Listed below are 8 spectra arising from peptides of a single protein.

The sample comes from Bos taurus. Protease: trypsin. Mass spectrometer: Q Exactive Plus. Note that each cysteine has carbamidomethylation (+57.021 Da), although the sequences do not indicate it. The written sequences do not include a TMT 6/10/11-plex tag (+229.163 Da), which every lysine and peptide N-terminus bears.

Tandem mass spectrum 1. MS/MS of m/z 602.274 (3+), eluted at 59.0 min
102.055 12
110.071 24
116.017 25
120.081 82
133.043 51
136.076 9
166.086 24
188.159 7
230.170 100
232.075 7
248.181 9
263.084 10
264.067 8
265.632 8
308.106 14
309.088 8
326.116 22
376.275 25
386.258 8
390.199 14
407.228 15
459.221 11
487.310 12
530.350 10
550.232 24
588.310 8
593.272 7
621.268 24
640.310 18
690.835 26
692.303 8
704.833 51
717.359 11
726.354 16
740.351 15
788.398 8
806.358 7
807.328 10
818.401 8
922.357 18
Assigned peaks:
  102.055 imm E
  120.081 imm F
  133.043 imm C(cam)
  166.086 y(1)
  230.170 cleaved tag
  232.075 internal CA
  308.106 y(2)-H2O
  326.116 y(2)
  390.199 b(1)
  487.310 internal KE
  550.232 b(2)
  593.272 a(3)
  621.268 b(3)
  640.310 b(7) 2+
  692.303 b(4)
  704.833 b(8) 2+
  717.359 internal DDKE
  740.351 b(9) 2+
  807.328 b(5)
  922.357 b(6)
Putative peptide: CCAADDKEACF
Match probability: 0.99

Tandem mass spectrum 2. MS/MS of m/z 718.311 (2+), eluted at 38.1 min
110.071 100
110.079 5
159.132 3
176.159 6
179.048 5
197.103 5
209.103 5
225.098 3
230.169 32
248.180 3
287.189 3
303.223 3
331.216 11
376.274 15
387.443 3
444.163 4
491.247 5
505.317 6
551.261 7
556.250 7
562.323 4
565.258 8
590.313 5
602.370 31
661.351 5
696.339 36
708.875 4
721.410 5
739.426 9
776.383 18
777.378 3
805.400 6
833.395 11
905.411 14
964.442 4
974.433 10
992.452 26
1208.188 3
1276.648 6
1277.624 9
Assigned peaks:
  110.071 imm H
  179.048 y(1)
  197.103 internal SH-CO
  209.103 internal HA
  225.098 internal SH
  230.169 cleaved tag
  303.223 a(1)
  331.216 b(1)
  444.163 y(4)
  491.247 b(2)
  556.250 b(8)-H2O 2+
  562.323 a(3)
  565.258 b(8) 2+
  590.313 b(3)
  661.351 b(4)
  776.383 b(5)
  905.411 b(6)
  974.433 b(7)-H2O
  992.452 b(7)
Putative peptide: TCVADESHAGC
Match probability: 0.99

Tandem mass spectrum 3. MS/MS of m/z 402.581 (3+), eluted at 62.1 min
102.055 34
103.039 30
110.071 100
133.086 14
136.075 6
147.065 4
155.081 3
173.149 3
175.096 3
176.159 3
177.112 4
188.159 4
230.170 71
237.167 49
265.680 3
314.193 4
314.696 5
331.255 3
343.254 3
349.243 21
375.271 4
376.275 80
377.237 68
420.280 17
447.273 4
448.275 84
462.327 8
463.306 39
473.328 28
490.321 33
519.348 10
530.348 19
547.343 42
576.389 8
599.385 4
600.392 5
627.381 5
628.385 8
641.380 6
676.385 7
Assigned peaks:
  102.055 imm E
  155.081 internal GP
  230.170 cleaved tag
  237.167 y(2) 2+
  265.680 y(3) 2+
  349.243 a(1)
  376.275 y(1)
  377.237 b(1)
  420.280 a(2)
  448.275 b(2)
  473.328 y(2)
  519.348 a(3)
  530.348 y(3)
  547.343 b(3)
  641.380 y(4)-H2O
  676.385 b(4)
Putative peptide: FAVEGPK
Match probability: 0.99

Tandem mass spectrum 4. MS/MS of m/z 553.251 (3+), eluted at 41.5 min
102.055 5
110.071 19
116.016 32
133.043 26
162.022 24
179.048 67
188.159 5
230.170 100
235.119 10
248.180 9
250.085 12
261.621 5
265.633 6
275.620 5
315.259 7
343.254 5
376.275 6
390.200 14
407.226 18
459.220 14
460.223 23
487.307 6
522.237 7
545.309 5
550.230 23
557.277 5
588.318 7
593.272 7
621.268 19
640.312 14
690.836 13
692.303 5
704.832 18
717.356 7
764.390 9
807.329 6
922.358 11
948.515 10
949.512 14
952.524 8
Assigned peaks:
  102.055 imm E
  133.043 imm C(cam)
  179.048 y(1)
  230.170 cleaved tag
  250.085 y(2)
  390.200 b(1)
  522.237 a(2)
  550.230 b(2)
  588.318 internal DDK
  593.272 a(3)
  621.268 b(3)
  640.312 b(7) 2+
  692.303 b(4)
  704.832 b(8) 2+
  717.356 internal DDKE
  807.329 b(5)
  922.358 b(6)
Putative peptide: CCAADDKEAC
Match probability: 0.99

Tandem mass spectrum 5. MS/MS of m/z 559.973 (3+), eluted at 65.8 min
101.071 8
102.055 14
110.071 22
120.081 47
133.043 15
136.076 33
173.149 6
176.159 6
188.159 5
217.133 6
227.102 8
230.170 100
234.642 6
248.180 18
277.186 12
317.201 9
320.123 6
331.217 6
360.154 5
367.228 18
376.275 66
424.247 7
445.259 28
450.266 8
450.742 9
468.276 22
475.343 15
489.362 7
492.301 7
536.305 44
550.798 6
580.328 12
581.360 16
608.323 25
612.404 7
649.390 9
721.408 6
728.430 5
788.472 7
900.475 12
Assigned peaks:
  102.055 imm E
  110.071 imm H
  120.081 imm F
  133.043 imm C(cam)
  230.170 cleaved tag
  234.642 b(2) 2+
  320.123 internal FGD
  367.228 b(1)
  376.275 y(1)
  450.266 b(2)-H2O
  450.742 b(6) 2+
  468.276 b(2)
  536.305 y(2)
  581.360 b(3)
  649.390 y(3)
  728.430 b(4)
  900.475 b(6)
Putative peptide: HTLFGDELCK
Match probability: 0.99

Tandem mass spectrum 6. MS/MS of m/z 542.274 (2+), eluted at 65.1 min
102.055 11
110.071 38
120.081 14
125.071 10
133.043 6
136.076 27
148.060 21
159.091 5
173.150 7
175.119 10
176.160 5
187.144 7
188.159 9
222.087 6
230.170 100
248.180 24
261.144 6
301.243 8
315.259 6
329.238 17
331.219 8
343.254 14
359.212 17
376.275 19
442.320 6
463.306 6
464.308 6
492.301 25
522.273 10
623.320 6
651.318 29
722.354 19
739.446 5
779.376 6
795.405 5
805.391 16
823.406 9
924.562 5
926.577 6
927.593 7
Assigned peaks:
  102.055 imm E
  136.076 imm Y
  148.060 y(1)
  230.170 cleaved tag
  261.144 y(2)
  331.219 a(1)
  359.212 b(1)
  522.273 b(2)
  623.320 a(3)
  651.318 b(3)
  722.354 b(4)
  795.405 a(5)
  805.391 b(5)-H2O
  823.406 b(5)
Putative peptide: EYEATLE
Match probability: 0.99

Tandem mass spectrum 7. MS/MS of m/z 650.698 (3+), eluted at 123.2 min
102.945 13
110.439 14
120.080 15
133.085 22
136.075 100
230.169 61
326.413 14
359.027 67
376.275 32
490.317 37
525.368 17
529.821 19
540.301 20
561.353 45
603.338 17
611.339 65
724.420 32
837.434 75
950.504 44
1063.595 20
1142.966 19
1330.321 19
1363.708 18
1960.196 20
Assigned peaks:
  120.080 imm F
  136.075 imm Y
  230.169 cleaved tag
  376.275 y(1)
  490.317 y(2)
  540.301 b(2)
  561.353 y(3)
  611.339 b(3)
  724.420 y(4)
  837.434 b(5)
  950.504 b(6)
  1063.595 b(7)
Putative peptide: FYAPELLYYANK
Match probability: 0.99

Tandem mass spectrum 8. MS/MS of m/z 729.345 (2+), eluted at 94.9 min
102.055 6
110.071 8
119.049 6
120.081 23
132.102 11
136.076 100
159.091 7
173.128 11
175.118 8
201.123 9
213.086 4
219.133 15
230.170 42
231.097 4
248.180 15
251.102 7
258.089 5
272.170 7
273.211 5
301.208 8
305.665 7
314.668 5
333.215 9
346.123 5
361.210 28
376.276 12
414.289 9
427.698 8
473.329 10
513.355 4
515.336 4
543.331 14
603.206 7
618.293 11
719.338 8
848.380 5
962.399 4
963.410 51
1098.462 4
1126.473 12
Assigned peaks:
  102.055 imm E
  132.102 y(1)
  136.076 imm Y
  201.123 y(2)-H2O
  213.086 internal TE-H2O
  219.133 y(2)
  230.170 cleaved tag
  231.097 internal TE
  258.089 internal PC
  333.215 a(1)
  346.123 internal TED
  361.210 b(1)
  603.206 internal PCTED
  618.293 b(3)
  719.338 b(4)
  848.380 b(5)
  963.410 b(6)
  1126.473 b(7)
Putative peptide: MPCTEDYLSL
Match probability: 0.99

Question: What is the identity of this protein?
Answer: Albumin (ALB, P02769).

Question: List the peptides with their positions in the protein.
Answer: TCVADESHAGC (76-86), HTLFGDELCK (91-100), FYAPELLYYANK (172-183), EYEATLE (375-381), MPCTEDYLSL (469-478), CCAADDKEAC (581-590), CCAADDKEACF (581-591), FAVEGPK (591-597).

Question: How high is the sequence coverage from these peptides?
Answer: 67 of 607 residues, which is 11%.